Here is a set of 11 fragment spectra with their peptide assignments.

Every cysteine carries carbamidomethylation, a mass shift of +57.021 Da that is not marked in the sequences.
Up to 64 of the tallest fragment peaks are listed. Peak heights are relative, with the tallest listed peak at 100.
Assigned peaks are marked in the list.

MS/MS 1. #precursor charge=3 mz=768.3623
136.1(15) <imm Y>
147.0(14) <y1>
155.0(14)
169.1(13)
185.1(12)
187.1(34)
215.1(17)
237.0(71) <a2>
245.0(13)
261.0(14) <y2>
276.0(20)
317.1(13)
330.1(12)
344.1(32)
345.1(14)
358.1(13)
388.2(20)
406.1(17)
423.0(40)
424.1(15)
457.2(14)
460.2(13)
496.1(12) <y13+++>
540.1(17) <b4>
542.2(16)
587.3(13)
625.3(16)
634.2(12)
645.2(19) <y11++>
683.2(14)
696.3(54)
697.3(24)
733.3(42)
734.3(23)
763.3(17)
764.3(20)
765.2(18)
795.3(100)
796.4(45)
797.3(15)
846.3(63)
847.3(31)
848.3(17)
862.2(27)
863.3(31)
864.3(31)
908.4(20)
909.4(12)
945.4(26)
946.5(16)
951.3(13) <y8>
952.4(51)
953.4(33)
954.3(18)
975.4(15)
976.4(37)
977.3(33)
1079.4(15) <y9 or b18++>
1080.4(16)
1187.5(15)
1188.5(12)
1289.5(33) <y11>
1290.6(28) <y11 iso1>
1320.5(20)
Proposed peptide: TYCDFMPVPIKFEGEEVNK, probability 0.90
Elemental formula: C104H155N23O32S2; Calculated mass: 2302.0650 Da

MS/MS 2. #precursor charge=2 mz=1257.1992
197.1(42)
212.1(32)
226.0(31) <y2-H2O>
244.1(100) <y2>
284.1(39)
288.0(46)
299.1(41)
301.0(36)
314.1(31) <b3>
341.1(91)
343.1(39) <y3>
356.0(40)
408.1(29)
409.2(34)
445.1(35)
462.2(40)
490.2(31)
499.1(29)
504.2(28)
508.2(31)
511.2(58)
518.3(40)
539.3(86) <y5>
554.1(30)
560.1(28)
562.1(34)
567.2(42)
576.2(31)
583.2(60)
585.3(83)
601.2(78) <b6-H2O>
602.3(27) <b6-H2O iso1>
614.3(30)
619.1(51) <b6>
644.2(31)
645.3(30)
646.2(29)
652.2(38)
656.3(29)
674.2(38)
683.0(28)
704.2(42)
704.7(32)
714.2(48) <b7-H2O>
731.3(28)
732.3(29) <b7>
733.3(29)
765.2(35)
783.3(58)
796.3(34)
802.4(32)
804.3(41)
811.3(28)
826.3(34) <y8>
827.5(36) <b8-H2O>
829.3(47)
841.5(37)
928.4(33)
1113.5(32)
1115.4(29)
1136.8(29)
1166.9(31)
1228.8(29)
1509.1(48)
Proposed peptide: IEAGTFLIAGAITNSDISISPVVPK, probability 0.90
Elemental formula: C114H189N27O36; Calculated mass: 2512.3789 Da

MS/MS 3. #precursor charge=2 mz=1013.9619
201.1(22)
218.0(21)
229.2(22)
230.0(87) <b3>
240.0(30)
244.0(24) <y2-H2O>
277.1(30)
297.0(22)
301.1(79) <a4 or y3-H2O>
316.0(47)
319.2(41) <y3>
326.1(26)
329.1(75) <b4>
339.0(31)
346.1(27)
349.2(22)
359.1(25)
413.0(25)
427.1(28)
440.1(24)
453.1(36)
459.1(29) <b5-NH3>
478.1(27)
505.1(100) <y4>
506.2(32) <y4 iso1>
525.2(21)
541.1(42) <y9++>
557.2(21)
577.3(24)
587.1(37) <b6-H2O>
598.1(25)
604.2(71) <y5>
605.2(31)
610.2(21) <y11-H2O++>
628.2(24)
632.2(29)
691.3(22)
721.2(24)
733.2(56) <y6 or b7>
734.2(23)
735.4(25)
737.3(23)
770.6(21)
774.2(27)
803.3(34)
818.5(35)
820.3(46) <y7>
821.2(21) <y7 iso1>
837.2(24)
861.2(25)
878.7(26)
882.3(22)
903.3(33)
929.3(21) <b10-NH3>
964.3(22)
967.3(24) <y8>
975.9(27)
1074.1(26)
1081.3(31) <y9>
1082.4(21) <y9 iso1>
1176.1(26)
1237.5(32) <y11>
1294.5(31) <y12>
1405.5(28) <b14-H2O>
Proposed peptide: DGGVFEQGGVNFSEVWGDK, probability 0.99
Elemental formula: C90H127N23O31; Calculated mass: 2025.9068 Da

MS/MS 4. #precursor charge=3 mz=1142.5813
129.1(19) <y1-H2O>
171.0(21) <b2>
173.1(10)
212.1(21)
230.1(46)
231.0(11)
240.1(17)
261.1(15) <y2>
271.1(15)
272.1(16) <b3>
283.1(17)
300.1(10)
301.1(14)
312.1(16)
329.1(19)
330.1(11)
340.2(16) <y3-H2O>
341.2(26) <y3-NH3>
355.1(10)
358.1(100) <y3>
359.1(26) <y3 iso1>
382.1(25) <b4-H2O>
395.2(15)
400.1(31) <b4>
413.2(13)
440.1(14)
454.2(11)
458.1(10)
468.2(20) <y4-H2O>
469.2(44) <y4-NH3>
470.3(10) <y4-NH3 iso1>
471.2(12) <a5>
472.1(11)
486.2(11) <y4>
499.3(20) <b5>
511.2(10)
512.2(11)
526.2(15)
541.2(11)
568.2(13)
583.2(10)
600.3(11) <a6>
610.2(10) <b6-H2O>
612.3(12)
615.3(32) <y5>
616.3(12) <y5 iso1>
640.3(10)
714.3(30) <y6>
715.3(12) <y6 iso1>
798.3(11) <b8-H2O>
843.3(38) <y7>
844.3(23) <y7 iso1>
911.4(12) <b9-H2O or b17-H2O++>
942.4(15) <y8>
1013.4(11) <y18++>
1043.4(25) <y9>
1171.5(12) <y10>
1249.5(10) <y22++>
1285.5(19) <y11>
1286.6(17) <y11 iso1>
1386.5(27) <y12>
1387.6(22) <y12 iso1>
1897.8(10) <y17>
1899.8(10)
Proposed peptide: VATQVETSILDDQKPVDTVTNQTVEVEQPNK, probability 0.99
Elemental formula: C145H241N39O56; Calculated mass: 3424.7209 Da

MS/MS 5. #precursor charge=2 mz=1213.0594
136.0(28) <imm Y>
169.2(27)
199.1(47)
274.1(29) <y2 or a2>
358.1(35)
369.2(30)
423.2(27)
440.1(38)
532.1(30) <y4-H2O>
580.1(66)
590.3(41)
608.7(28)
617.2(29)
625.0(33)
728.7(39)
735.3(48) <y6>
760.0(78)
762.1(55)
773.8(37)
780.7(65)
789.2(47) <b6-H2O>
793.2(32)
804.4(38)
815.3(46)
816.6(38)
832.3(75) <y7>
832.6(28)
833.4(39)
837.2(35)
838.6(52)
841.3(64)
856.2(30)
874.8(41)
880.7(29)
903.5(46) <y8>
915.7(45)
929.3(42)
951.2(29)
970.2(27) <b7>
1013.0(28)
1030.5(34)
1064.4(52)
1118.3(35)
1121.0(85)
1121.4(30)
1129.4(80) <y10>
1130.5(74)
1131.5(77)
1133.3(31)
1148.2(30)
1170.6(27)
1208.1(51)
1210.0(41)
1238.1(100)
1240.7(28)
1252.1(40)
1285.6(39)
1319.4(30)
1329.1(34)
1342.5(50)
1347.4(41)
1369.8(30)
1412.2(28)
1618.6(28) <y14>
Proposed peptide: WDNDLYYNPDPEAPGQIYVR, probability 0.90
Elemental formula: C111H153N27O35; Calculated mass: 2424.1022 Da

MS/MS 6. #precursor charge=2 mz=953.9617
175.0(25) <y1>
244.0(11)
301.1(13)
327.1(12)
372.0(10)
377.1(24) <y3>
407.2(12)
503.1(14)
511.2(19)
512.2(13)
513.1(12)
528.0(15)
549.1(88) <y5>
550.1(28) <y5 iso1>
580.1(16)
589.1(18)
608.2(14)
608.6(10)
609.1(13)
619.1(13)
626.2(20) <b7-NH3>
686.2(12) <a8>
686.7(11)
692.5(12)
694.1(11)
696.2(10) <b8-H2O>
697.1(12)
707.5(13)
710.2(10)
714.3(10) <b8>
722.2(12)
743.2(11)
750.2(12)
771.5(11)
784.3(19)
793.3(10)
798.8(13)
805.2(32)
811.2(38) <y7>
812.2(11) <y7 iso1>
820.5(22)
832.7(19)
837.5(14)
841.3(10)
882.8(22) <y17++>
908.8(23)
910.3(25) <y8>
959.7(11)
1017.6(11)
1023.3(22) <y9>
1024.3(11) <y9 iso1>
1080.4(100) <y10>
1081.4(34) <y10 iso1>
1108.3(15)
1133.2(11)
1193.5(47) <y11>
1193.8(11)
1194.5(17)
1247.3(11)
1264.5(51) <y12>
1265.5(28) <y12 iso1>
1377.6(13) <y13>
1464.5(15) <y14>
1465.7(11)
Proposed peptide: AANEGSLAIGLVFDGDSDR, probability 0.99
Elemental formula: C80H127N23O31; Calculated mass: 1905.9068 Da

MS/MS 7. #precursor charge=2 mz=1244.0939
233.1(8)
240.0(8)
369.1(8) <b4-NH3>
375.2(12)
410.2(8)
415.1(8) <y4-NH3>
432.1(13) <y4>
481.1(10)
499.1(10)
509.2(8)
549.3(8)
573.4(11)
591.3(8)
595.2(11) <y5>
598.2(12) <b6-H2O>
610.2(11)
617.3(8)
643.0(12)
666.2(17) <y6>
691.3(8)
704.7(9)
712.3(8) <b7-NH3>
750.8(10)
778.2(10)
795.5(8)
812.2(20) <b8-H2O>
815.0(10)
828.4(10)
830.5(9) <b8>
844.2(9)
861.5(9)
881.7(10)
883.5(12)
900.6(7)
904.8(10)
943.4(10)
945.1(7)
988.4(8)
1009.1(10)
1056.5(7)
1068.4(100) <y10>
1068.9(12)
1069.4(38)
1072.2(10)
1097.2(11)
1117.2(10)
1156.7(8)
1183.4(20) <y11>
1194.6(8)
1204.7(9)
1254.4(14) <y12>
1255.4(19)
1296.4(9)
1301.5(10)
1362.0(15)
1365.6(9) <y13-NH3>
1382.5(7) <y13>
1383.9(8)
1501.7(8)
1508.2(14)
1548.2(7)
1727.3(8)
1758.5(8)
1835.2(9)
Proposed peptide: NVTAETLTFQQADPAYAAYAEGR, probability 0.90
Elemental formula: C109H163N29O38; Calculated mass: 2486.1714 Da

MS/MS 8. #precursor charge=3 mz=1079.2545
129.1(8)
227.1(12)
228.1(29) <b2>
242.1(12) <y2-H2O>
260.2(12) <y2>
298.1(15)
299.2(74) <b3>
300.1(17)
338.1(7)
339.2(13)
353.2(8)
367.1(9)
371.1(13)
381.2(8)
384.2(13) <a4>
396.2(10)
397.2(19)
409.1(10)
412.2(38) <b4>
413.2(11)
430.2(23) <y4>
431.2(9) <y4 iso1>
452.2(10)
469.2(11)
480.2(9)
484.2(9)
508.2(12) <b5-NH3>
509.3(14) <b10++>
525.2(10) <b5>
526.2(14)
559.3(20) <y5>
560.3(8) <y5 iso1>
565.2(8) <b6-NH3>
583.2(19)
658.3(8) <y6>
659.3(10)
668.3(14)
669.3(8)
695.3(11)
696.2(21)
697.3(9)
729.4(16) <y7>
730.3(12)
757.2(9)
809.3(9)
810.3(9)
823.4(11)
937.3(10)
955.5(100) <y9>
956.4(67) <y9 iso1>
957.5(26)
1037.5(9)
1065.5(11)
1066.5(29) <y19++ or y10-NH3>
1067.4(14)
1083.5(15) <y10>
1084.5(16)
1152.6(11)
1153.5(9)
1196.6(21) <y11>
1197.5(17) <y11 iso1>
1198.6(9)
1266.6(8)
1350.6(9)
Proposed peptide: INAILGPLKPSENTLDESFLQPEAVEGILK, probability 0.90
Elemental formula: C146H239N35O47; Calculated mass: 3234.7388 Da

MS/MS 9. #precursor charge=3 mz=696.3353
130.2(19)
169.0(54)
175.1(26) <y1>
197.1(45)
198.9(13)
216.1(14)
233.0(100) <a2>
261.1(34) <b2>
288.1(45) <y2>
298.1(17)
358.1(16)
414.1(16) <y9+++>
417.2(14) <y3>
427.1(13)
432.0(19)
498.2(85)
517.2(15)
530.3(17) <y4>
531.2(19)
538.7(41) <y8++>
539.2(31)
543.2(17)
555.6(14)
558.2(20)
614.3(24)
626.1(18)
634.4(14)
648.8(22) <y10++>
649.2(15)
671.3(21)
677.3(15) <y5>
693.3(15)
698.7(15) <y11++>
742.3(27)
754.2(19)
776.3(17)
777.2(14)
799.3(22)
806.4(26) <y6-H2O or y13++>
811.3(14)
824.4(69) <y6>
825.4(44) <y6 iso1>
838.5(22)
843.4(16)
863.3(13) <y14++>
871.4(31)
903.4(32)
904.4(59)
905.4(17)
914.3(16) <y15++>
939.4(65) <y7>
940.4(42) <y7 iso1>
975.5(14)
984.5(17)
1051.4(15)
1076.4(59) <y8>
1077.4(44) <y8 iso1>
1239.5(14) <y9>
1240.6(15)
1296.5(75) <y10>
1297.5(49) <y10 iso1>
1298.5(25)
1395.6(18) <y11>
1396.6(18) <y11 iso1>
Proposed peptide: M[+15.9949]LTDSQVGYHDFFLELR, probability 0.99
Elemental formula: C94H139N23O29S; Calculated mass: 2085.9830 Da

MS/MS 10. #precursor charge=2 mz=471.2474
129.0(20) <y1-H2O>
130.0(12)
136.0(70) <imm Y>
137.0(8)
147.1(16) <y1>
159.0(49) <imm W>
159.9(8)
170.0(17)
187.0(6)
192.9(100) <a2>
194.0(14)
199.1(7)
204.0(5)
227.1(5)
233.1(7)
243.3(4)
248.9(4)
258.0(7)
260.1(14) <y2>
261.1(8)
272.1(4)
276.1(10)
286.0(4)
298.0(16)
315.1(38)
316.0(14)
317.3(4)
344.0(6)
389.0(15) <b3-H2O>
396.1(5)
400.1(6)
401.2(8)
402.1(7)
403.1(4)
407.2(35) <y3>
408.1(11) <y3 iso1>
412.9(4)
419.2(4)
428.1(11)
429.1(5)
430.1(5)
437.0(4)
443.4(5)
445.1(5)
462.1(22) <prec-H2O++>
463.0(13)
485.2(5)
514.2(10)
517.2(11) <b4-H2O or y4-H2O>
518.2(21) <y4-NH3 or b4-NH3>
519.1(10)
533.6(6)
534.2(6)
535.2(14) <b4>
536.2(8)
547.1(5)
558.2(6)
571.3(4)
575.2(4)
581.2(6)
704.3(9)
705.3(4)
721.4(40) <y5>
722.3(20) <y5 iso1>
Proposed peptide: GYWQFLK, probability 0.99
Elemental formula: C48H64N10O10; Calculated mass: 940.4807 Da

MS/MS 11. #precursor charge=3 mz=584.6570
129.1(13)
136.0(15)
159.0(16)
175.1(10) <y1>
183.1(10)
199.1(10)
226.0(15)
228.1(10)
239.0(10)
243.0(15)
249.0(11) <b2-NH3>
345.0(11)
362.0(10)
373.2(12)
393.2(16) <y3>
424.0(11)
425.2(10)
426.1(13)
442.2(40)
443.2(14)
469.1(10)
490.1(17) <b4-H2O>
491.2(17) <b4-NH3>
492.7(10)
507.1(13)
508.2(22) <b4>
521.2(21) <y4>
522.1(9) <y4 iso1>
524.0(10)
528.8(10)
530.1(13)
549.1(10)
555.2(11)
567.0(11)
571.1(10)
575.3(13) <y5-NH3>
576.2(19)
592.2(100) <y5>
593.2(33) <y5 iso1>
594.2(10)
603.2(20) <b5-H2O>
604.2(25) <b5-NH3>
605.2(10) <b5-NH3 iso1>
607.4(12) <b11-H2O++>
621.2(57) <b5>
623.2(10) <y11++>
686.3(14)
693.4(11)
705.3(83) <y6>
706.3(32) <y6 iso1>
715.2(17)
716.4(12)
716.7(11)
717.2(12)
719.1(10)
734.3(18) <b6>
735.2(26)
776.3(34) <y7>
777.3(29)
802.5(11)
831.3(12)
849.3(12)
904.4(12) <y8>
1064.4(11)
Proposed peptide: QHLEIINQAIAQAFR, probability 0.99
Elemental formula: C78H126N24O22; Calculated mass: 1750.9479 Da

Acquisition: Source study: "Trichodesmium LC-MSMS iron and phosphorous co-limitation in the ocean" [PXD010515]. Origin (species): Trichodesmium erythraeum IMS101. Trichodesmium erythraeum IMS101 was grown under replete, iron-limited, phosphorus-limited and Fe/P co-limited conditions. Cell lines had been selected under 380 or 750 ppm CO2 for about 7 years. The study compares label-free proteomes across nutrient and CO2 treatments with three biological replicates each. Recorded for this sample: strain: IMS101. Proteolysis: trypsin. Source instrument: Orbitrap Fusion. Expect fragment mass errors of up to 0.5 m/z.